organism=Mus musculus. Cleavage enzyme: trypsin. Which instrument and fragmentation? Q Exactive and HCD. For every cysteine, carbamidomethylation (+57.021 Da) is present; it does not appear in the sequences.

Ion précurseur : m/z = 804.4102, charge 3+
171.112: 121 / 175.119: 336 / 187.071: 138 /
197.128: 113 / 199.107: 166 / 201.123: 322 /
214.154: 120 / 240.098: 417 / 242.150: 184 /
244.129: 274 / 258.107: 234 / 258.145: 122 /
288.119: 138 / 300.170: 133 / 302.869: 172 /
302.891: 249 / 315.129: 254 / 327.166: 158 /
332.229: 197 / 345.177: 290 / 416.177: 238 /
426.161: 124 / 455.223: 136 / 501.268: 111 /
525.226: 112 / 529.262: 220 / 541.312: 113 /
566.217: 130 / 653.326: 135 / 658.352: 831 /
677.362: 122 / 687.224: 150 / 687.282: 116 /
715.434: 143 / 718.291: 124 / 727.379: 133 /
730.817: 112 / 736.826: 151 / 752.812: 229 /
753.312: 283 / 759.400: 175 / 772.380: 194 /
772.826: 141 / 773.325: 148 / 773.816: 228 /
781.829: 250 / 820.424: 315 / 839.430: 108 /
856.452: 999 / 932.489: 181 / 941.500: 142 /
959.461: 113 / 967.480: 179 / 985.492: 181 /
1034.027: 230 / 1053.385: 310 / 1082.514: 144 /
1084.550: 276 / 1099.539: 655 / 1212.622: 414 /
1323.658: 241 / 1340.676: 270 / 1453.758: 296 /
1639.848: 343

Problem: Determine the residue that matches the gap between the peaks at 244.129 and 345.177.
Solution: Gap 101.048: threonine (T), residue mass 101.048.

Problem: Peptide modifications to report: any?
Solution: No, nothing to report.

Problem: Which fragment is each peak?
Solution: 332.229 -> y3+ +KGK; 658.352 -> y6+ +PND; 759.400 -> y7+ +T; 856.452 -> y8+ +P; 985.492 -> y9+ +E; 1099.539 -> y10+ +N; 1212.622 -> y11+ +I; 1340.676 -> y12+ +Q; 1453.758 -> y13+ +L; 727.379 -> y13++; 1639.848 -> y14+ +W; 820.424 -> y14++; 1034.027 -> y18++; 1084.550 -> y19++ +T; 244.129 -> b3+ +SGV; 345.177 -> b4+ +T; 772.380 -> b8+; 839.430 -> y8-NH3+; 967.480 -> y9-H2O+; 1082.514 -> y10-NH3+; 1323.658 -> y12-NH3+; 932.489 -> y16-NH3++; 327.166 -> b4-H2O+; 171.112 -> internal PT-CO; 187.071 -> internal GE; 199.107 -> internal PT; 201.123 -> internal VT; 214.154 -> internal QI-CO; 240.098 -> internal EQ-H2O; 242.150 -> internal QI; 258.107 -> internal EQ; 258.145 -> internal GVT; 288.119 -> internal TGE; 300.170 -> internal IW; 315.129 -> internal GEQ; 416.177 -> internal TGEQ; 455.223 -> internal PNDK; 525.226 -> internal PTPND; 541.312 -> internal QIWL; 653.326 -> internal PTPNDK

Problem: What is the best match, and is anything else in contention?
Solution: SGVTGEQIWLQINEPTPNDKGK (99%)

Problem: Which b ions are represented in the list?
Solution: b3, b4 and b8.

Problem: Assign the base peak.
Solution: mz=856.452; ion=y8+; description=the last 8 residues (PTPNDKGK), charge 1+

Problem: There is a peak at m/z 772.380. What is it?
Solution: m/z 772.380 = b8+; the first 8 residues (SGVTGEQI), charge 1+.

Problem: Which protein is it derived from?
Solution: Myomesin-1 (Myom1, Q62234), residues 1489 to 1510.